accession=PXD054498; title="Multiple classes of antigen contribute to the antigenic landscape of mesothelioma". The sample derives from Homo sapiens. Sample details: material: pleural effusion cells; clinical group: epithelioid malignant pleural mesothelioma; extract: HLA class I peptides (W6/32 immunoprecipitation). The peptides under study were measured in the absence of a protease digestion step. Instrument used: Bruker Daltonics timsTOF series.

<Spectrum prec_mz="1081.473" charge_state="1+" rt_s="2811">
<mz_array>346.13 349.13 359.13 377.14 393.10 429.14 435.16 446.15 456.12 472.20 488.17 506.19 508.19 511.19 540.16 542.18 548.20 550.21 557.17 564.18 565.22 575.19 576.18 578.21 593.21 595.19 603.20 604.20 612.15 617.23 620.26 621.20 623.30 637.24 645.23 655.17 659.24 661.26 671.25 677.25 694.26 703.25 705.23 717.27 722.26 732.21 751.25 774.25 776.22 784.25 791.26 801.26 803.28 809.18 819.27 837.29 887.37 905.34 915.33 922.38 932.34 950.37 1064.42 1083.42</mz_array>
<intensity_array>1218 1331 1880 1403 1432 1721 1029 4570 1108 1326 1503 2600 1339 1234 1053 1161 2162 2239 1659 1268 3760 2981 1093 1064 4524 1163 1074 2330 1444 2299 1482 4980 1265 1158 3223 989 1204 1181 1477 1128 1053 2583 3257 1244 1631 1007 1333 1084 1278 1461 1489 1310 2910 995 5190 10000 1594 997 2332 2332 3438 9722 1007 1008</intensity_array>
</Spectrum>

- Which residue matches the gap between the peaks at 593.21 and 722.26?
  The residue matching the gap of 129.05 is glutamate (E), residue mass 129.04.

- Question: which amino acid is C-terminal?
  L/I, that is, leucine or isoleucine.

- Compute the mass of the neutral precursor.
  A neutral mass of 1080.466 Da follows from (m/z − 1.00728) × 1.

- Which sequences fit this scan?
  SENDFEDLL
Reliability: 0.90

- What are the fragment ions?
  377.14 -> internal NDF, 446.15 -> b4, 506.19 -> internal ENDF, 565.22 -> a5, 575.19 -> b5-H2O, 576.18 -> b5-NH3, 593.21 -> b5, 694.26 -> a6, 705.23 -> b6-NH3, 722.26 -> b6, 819.27 -> b7-H2O, 837.29 -> b7, 922.38 -> a8, 932.34 -> b8-H2O, 950.37 -> b8, 1064.42 -> p-NH3